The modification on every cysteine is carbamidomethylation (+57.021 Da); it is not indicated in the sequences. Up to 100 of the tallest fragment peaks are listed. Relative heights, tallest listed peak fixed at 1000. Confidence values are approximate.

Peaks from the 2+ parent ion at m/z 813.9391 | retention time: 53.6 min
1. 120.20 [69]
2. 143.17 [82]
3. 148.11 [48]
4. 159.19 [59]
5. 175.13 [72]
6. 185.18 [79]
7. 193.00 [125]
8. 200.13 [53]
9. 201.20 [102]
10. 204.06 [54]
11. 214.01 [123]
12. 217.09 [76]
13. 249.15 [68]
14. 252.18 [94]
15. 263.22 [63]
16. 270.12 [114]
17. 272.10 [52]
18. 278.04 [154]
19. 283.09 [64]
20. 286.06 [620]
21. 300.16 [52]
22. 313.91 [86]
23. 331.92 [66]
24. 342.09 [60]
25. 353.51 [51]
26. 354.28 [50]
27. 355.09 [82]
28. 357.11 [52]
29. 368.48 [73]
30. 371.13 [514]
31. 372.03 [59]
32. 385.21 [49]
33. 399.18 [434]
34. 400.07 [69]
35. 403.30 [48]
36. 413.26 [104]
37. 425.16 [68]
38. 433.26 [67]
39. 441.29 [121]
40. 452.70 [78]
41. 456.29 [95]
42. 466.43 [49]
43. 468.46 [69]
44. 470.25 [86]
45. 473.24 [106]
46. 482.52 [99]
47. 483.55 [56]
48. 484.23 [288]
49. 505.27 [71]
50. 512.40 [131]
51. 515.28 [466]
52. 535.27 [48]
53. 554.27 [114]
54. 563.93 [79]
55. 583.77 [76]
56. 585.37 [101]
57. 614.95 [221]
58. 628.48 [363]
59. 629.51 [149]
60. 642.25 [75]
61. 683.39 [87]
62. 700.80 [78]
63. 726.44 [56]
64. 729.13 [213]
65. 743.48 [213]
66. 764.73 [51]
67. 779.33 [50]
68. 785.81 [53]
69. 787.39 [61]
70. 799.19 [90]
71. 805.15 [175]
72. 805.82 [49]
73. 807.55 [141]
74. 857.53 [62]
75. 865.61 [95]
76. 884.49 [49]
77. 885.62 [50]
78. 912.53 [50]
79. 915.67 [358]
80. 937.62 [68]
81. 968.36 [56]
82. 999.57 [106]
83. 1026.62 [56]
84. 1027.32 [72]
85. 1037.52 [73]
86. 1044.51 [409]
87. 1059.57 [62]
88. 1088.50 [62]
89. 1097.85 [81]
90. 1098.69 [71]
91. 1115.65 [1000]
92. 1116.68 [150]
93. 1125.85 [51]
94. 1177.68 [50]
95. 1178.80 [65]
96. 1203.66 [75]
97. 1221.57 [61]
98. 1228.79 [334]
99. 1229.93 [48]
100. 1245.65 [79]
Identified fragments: 515.28 [y4]; 628.48 [y5 +I]; 743.48 [y6 +D]; 915.67 [y8 +TA]; 1044.51 [y9 +E]; 1115.65 [y10 +A]; 1228.79 [y11 +I]; 614.95 [y11++]; 729.13 [y13++ +DI]; 286.06 [b3 +VAD]; 399.18 [b4 +I]; 512.40 [b5 +I]; 884.49 [b9]; 999.57 [b10 +D]; 683.39 [b13++ +IPR]; 726.44 [y6-NH3]; 1026.62 [y9-H2O]; 143.17 [a2]; 805.15 [precursor-H2O++]; 400.07 [b4 isotope]; 629.51 [y5 isotope]; 1116.68 [y10 isotope]; 1229.93 [y11 isotope]
Candidate: VADIIAETADIPRDK
Est. probability: 99%
Alternatives: none
Formula: C70H119N19O25
Precursor mass error: +0.7 ppm
Matched intensity: 48%
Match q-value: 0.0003
Protein match: Acyl carrier protein (acpXL, A0A1S1P5J8)
Species: Methylorubrum extorquens
Precursor neutral mass: 1625.864 Da
Order not shown by the fragments: V1-A2, T8-A9, P12-R13, D14-K15

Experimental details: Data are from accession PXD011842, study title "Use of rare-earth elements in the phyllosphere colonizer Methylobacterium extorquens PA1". organism=Methylorubrum extorquens PA1. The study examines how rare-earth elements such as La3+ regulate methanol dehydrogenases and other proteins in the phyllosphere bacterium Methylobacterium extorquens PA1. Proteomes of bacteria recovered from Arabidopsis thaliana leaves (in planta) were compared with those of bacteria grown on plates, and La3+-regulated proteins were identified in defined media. Experimental condition: strain: PA1; material: bacterial cells. For digestion, trypsin was used. Spectra were acquired by HCD fragmentation; the instrument was Orbitrap Fusion. Fragment tolerance: 0.5 m/z.